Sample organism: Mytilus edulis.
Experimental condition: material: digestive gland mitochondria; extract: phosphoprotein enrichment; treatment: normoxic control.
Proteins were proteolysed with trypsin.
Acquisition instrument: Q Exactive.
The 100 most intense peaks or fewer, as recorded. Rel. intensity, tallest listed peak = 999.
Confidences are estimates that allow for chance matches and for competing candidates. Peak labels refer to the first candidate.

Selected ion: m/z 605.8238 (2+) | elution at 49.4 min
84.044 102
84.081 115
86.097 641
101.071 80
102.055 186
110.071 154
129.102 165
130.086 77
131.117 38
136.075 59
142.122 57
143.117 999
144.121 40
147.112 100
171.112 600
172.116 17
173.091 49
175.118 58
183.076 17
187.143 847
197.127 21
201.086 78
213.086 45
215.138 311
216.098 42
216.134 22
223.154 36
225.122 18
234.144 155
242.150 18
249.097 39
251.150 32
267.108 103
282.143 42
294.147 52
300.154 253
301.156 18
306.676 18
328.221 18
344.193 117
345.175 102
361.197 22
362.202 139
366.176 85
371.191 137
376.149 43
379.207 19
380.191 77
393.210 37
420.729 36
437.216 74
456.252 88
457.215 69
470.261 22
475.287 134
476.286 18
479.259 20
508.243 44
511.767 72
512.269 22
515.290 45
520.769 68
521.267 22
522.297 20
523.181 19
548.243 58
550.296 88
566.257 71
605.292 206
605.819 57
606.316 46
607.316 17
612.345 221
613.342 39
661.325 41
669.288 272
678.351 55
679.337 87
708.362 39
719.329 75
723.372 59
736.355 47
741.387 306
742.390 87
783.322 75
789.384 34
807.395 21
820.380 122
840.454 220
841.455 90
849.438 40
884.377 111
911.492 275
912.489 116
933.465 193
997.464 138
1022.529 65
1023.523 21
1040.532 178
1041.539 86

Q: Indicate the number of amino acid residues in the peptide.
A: Number of residues: 11.

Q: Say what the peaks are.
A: 84.044 is Imm-E-H2O, 84.081 is Imm-K-NH3, 86.097 is Imm-L/I, 101.071 is Imm-Q, 102.055 is Imm-E, 110.071 is Imm-H, 129.102 is y1-H2O, 130.086 is y1-NH3, 143.117 is a2, 144.121 is a2 iso1, 147.112 is y1, 171.112 is b2, 172.116 is b2 iso1, 173.091 is int EA-CO, 183.076 is int EA-H2O, 201.086 is int EA, 216.098 is int QS, 216.134 is y2-H2O, 223.154 is int HI-CO, 234.144 is y2, 242.150 is int IQ, 249.097 is int EH-H2O, 251.150 is int HI, 267.108 is int EH, 282.143 is b3-H2O, 300.154 is b3, 301.156 is b3 iso1, 306.676 is y5++, 344.193 is y3-H2O, 345.175 is y3-NH3, 362.202 is y3, 366.176 is int VEH, 371.191 is b4, 379.207 is int HIQ, 380.191 is int EHI, 420.729 is y7++, 456.252 is y8++, 470.261 is b5, 475.287 is y4, 476.286 is y4 iso1, 479.259 is int VEHI, 511.767 is y9-H2O++, 512.269 is y9-H2O++ iso1, 520.769 is y9++, 521.267 is y9++ iso1, 605.819 is p++, 606.316 is p++ iso1, 612.345 is y5, 708.362 is a7, 723.372 is y6-H2O, 736.355 is b7, 741.387 is y6, 742.390 is y6 iso1, 840.454 is y7, 841.455 is y7 iso1, 849.438 is b8, 911.492 is y8, 912.489 is y8 iso1, 1022.529 is y9-H2O, 1040.532 is y9, 1041.539 is y9 iso1

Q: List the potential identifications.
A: GLEAVEHIQSK, 99%
Looks chimeric with: TIITNPDYM(ox)K [z=2] - 215.138 is b2, 294.147 is y2, 328.221 is b3, 669.288 is y5, 884.377 is y7, 997.464 is y8